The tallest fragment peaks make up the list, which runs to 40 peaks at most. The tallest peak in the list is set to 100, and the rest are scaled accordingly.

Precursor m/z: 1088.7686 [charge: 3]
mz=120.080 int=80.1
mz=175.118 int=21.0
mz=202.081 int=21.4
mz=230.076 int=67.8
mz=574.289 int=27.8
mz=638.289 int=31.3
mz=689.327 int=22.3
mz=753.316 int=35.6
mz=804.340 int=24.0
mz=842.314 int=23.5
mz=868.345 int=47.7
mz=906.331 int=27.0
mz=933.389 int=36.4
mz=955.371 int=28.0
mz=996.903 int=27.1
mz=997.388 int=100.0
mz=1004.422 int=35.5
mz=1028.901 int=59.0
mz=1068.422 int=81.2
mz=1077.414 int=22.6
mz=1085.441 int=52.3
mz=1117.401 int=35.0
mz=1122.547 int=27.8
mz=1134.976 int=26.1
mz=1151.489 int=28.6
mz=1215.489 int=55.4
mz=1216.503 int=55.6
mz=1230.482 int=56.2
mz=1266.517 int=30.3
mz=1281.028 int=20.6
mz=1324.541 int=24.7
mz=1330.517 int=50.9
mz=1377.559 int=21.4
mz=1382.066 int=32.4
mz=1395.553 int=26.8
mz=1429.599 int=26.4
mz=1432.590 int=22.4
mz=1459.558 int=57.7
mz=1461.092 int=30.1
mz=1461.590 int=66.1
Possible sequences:
* NDNGTDSEYVIFVDDVEDFAEDDM[Oxidation]GSATR and a sodium ion in place of a proton (+21.982 Da), position not fixed by the fragments (prob. 0.90)
Protein: PEFG-CTERM sorting domain-containing protein (NVIE_013530, A0A060HPV9) | Measured neutral mass: 3263.284 Da
Labelled peaks: imm F (120.080), y1 (175.118), a2 (202.081), b2 (230.076), y6-CH4SO (574.289), y6 (638.289), y7 (753.316), y8-CH4SO (804.340), y8 (868.345), y9-CH4SO (933.389), y17++ (955.371), y18-CH4SO++ (996.903), y9 (997.388), y10-CH4SO (1004.422), y18++ (1028.901), y10 (1068.422), b10-H2O (1077.414), y19++ (1085.441), y20++ (1134.976), y11-CH4SO (1151.489), y11 (1215.489), y21++ (1216.503), y12-CH4SO (1266.517), y22++ (1281.028), y23++ (1324.541), y12 (1330.517), y24++ (1382.066), y13-CH4SO (1395.553), y25++ (1432.590), y13 (1459.558), y26++ (1461.092), y26++ M+1 (1461.590)

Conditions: Organism of origin: Nitrososphaera viennensis EN76. The protease here was trypsin. Tandem mass spectra were obtained on Q Exactive HF by means of HCD fragmentation.